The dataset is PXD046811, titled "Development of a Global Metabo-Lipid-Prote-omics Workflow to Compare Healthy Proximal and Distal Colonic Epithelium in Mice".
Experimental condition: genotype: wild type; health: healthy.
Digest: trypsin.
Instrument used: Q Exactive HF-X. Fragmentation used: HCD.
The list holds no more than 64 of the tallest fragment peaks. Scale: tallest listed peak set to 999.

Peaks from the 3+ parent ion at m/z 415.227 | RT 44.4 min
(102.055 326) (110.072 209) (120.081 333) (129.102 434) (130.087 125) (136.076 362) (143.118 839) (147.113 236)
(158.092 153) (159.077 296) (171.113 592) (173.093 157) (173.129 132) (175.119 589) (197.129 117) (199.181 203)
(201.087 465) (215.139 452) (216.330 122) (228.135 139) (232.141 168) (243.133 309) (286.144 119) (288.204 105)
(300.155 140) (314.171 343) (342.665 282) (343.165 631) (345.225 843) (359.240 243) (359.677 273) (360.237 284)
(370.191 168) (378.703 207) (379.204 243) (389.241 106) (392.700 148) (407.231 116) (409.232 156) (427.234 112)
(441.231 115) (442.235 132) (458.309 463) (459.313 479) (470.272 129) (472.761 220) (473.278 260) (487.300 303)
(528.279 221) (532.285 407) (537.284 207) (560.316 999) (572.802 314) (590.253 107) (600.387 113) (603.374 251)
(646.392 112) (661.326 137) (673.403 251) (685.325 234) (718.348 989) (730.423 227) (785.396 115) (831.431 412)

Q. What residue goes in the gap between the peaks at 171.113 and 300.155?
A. The peaks are 129.042 apart, matching glutamate (E) with residue mass 129.043.

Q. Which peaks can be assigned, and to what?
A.
- 147.11: y1 +K
- 360.24: y3 +GR
- 532.29: y5 +GD
- 661.33: y6 +E
- 718.35: y7 +G
- 359.68: y7^2+
- 831.43: y8 +L
- 472.76: y9^2+ +L
- 537.28: y10^2+ +E
- 572.80: y11^2+ +A
- 171.11: b2 +VA
- 300.16: b3 +E
- 129.10: y1-18
- 130.09: y1-17
- 528.28: y10-18^2+
- 143.12: a2
- 314.17: internal-AEL
- 102.06: immonium E

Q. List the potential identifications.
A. VAELLGEGDGRK, probability 0.99

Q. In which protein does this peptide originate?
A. Kinesin light chain 4 (Klc4, Q9DBS5), residues 506 to 517.